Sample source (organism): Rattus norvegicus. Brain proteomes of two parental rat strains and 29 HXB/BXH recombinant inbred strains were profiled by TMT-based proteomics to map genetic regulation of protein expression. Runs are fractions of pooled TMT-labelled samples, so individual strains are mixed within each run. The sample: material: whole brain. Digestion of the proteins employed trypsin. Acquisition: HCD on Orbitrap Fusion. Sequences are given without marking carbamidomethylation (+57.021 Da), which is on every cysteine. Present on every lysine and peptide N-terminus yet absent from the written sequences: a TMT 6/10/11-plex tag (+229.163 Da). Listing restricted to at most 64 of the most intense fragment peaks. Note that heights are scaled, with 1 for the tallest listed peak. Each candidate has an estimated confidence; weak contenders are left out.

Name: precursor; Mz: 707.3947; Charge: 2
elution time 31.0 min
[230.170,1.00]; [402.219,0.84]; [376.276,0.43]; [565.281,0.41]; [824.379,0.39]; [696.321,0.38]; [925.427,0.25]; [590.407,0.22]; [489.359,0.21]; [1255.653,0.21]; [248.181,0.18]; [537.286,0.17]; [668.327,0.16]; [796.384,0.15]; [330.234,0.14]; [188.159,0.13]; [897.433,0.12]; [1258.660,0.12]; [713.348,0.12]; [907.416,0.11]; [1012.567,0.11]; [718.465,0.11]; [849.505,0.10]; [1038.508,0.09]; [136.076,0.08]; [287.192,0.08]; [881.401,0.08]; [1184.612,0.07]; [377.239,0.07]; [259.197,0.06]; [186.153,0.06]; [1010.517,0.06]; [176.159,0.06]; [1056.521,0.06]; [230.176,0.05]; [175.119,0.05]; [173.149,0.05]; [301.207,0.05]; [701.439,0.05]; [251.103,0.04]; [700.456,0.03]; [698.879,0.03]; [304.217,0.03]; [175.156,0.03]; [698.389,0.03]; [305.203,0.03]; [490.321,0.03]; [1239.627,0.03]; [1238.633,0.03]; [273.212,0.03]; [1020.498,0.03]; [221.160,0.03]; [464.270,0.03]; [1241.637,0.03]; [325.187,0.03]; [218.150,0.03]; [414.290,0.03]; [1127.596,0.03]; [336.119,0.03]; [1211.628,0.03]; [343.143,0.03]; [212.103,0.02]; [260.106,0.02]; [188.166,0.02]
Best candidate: GDYMQTLK 99%
Monoisotopic mass: 1412.7739 Da
Error: +0.6 ppm
Measured neutral mass: 1412.775 Da
Order taken from the database: none
Labelled peaks: 230.17 (intact tag); 402.22 (b2); 376.28 (y1); 565.28 (b3); 824.38 (b5); 696.32 (b4); 925.43 (b6); 590.41 (y3); 489.36 (y2); 537.29 (a3); 668.33 (a4); 796.38 (a5); 897.43 (a6); 907.42 (b6-H2O); 1012.57 (y6); 718.47 (y4); 849.51 (y5); 1038.51 (b7); 136.08 (immonium Y); 287.19 (b1); 259.20 (a1); 1010.52 (a7); 701.44 (y4-NH3); 700.46 (y4-H2O); 698.88 (prec-NH3 2+); 698.39 (prec-H2O 2+); 1020.50 (b7-H2O); 1127.60 (y7); 260.11 (int(MQ))